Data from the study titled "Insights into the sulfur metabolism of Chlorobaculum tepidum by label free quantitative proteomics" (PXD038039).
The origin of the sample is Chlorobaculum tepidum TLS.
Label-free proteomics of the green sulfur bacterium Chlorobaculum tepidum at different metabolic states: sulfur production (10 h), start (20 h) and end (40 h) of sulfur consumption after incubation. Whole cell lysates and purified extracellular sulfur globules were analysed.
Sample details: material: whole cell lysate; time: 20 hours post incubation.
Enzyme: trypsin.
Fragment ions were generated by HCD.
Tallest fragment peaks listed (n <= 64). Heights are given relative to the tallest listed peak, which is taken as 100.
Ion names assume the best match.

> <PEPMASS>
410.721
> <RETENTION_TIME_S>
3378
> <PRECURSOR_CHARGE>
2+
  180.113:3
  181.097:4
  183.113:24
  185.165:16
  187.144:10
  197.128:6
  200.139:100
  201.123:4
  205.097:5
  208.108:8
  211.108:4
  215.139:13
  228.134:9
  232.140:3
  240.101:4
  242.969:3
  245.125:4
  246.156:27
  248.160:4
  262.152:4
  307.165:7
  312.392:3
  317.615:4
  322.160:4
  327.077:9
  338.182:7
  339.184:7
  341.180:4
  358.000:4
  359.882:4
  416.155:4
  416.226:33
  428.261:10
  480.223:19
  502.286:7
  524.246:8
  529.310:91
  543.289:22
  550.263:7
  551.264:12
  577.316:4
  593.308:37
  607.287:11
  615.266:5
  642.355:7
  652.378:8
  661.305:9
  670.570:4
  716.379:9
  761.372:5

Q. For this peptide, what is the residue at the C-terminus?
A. R (arginine).

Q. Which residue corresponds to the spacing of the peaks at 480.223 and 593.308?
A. The match is leucine or isoleucine (L/I): gap 113.085, residue mass 113.084.

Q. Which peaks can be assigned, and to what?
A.
* 200.139 = a2
* 211.108 = b2-NH3
* 228.134 = b2
* 245.125 = y2-NH3
* 262.152 = y2
* 416.226 = y4-CH4SO
* 480.223 = y4
* 529.310 = y5-CH4SO
* 593.308 = y5

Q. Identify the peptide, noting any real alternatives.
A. NILAM[Oxidation]SR
Assignment confidence: 0.95

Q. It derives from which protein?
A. Endonuclease III (nth, Q8KBS3), residues 91 to 97.